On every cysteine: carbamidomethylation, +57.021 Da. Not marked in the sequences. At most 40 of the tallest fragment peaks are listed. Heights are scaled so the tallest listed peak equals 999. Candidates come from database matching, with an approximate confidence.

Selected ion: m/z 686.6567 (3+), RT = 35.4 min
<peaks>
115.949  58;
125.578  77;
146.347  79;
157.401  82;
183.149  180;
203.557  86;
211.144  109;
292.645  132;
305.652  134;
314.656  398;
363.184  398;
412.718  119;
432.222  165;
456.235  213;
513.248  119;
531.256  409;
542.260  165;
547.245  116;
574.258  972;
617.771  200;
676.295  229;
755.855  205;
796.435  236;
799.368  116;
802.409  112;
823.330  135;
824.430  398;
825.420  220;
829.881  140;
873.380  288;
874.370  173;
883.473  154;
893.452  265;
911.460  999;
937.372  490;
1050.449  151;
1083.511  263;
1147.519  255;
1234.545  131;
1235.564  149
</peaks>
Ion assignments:
432.222,y3 +QER
547.245,y4 +D
676.295,y5 +E
823.330,y6 +M(+15.99)
937.372,y7 +N
1050.449,y8 +I
1147.519,y9 +P
574.258,y9^2+
1234.545,y10 +S
617.771,y10^2+
531.256,b5
314.656,b6^2+ +P
363.184,b7^2+ +P
824.430,b8 +V
412.718,b8^2+
911.460,b9 +S
456.235,b9^2+
1083.511,y9-64
542.260,y9-64^2+
755.855,y13-17^2+
513.248,b5-18
305.652,b6-18^2+
893.452,b9-18
796.435,a8
883.473,a9
183.149,internal PI-28
211.144,internal PI
Suggested sequence: SRDATPPVSPINM(+15.99)EDQER (confidence 0.99)
Modifications: oxidation on M13; Mass error: -0.1 ppm; Matched intensity: 82%; Backbone bonds with an ion: 11 of 17; Source protein: Transcription factor JunB (JUNB, P17275); Location: 251-268; Precursor neutral mass: 2056.948 Da

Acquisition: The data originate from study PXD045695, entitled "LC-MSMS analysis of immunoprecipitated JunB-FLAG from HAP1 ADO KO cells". Sampled organism(s): Homo sapiens. Sample conditions: strain: HAP1; material: cells; genotype: ADO knockout, transfected with JUNB-FLAG plasmid; health: chronic myelogenous leukemia derived cell line; treatment: non-targeting control siRNA; dose: 25 nM siRNA; medium: IMDM; extract: JUNB-FLAG immunoprecipitation (Flag-Trap), Arg-C digest. Measured on Orbitrap Eclipse (HCD).